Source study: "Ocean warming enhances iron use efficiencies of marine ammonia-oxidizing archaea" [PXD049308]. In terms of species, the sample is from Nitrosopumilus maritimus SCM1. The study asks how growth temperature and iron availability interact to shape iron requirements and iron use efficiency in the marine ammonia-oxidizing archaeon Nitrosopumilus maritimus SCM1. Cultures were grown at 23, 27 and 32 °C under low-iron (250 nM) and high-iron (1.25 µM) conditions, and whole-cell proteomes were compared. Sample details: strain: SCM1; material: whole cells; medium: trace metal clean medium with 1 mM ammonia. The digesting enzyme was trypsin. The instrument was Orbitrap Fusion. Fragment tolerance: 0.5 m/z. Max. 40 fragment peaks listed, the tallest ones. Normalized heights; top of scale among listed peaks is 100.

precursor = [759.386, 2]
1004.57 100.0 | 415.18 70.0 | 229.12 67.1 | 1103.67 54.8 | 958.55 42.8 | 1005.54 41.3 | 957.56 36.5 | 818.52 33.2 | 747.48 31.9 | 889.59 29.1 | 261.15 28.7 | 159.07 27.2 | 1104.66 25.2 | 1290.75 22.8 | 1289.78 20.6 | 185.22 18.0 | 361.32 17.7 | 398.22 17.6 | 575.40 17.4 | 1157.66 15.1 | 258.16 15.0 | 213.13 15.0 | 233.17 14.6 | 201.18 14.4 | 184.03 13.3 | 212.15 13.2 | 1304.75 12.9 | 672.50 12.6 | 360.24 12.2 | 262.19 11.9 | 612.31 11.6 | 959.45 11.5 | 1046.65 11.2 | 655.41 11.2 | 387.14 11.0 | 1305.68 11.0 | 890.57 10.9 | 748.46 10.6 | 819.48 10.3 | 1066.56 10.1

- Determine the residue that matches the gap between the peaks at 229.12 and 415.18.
  The gap comes to 186.06. The residue that fits is tryptophan (W), residue mass 186.08.

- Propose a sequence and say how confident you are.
  NNWVDAAGDTITLK
Est. probability: 0.99
Competing matches: n/a

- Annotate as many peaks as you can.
  y(10) at 1004.57; b(3) at 415.18; b(2) at 229.12; y(11) at 1103.67; y(10) M+1 at 1005.54; y(8) at 818.52; y(7) at 747.48; y(9) at 889.59; imm W at 159.07; y(11) M+1 at 1104.66; y(12) at 1289.78; y(3) at 361.32; b(3)-NH3 at 398.22; y(5) at 575.40; b(11) at 1157.66; a(2) at 201.18; b(2)-NH3 at 212.15; y(6)-H2O or a(6) at 672.50; b(5)-NH3 at 612.31; a(3) at 387.14; y(9) M+1 at 890.57; y(7) M+1 at 748.46; y(8) M+1 at 819.48